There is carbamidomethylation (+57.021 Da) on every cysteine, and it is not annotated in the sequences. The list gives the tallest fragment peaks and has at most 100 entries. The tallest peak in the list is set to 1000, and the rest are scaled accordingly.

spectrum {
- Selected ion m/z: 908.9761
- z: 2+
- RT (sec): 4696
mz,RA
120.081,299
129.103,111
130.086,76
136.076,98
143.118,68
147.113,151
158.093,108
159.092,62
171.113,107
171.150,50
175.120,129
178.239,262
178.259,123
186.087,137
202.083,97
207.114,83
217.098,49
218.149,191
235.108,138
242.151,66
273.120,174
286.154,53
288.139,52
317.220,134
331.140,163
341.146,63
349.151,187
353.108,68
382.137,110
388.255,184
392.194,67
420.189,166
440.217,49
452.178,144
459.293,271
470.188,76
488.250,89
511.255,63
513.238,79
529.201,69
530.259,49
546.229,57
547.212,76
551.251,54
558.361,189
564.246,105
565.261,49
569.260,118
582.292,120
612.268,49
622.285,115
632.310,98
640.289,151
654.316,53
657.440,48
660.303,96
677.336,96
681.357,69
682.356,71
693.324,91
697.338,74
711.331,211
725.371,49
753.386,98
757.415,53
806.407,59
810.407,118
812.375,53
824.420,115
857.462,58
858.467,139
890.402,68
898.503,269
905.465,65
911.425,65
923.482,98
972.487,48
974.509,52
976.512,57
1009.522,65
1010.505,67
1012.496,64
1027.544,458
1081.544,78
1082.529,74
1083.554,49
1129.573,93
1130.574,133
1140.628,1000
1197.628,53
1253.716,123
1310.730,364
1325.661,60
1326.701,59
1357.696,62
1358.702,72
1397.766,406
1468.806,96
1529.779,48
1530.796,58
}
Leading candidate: FSNASGILEN[-17.0265]GSVVAAVAK (0.70)
Neutral mass: 1815.938 Da
Peak annotations: 120.081 imm. F; 129.103 y1-18; 130.086 y1-17; 143.118 int. GI-28; 147.113 y1; 158.093 int. NA-28; 171.113 int. GI; 186.087 int. NA; 202.083 int. SN; 207.114 a2; 217.098 b2-18; 218.149 y2; 235.108 b2; 242.151 int. VAA; 273.120 int. SNA; 317.220 y3; 331.140 b3-18; 341.146 int. N[-17.0265]GSV; 349.151 b3; 388.255 y4; 392.194 a4; 420.189 b4; 459.293 y5; 546.229 b6-18; 547.212 b6-17; 558.361 y6; 564.246 b6; 657.440 y7; 660.303 b7-17; 677.336 b7; 898.503 y10; 1009.522 y11-18; 1010.505 y11-17; 1027.544 y11; 1140.628 y12; 1253.716 y13; 1310.730 y14; 1397.766 y15; 1468.806 y16

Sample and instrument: Source organism: Moorella thermoacetica ATCC 39073. Sample conditions: strain: ATCC 39073. Proteins were proteolysed with trypsin. Which instrument and fragmentation? Orbitrap Fusion Lumos and HCD.